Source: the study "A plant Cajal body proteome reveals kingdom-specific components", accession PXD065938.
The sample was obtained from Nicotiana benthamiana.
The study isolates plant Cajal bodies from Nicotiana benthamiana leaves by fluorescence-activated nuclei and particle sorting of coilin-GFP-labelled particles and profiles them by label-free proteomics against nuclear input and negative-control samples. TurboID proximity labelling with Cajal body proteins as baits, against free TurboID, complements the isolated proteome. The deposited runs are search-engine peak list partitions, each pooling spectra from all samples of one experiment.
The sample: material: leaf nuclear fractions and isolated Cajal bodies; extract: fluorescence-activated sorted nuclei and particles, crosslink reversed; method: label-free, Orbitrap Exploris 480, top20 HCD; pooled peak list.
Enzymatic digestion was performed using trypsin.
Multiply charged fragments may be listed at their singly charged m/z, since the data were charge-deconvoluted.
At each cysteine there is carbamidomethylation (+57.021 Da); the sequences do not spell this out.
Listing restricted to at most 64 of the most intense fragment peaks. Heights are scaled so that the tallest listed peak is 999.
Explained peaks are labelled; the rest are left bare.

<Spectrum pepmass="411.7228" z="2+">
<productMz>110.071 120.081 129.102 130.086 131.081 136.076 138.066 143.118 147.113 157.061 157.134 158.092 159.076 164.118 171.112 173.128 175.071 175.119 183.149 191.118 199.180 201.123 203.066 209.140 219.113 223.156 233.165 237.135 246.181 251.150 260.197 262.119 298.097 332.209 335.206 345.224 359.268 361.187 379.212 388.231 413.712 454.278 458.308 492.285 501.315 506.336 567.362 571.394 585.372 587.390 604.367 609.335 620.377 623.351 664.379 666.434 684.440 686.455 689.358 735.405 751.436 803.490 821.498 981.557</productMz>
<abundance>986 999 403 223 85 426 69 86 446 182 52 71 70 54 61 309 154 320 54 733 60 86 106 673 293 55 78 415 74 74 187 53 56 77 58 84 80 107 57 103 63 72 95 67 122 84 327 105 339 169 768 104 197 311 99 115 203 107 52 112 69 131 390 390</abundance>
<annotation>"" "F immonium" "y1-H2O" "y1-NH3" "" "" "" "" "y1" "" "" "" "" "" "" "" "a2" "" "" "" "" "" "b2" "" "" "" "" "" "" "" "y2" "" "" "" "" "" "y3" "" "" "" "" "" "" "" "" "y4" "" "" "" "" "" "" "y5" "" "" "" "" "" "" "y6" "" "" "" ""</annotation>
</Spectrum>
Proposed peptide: SDNFVIK, 99%
Elemental formula: C37H59N9O12 | Error: +3.3 ppm | Explained intensity: 23% | Bonds covered: 6 of 6 | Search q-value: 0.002 | Precursor neutral mass: 821.431 Da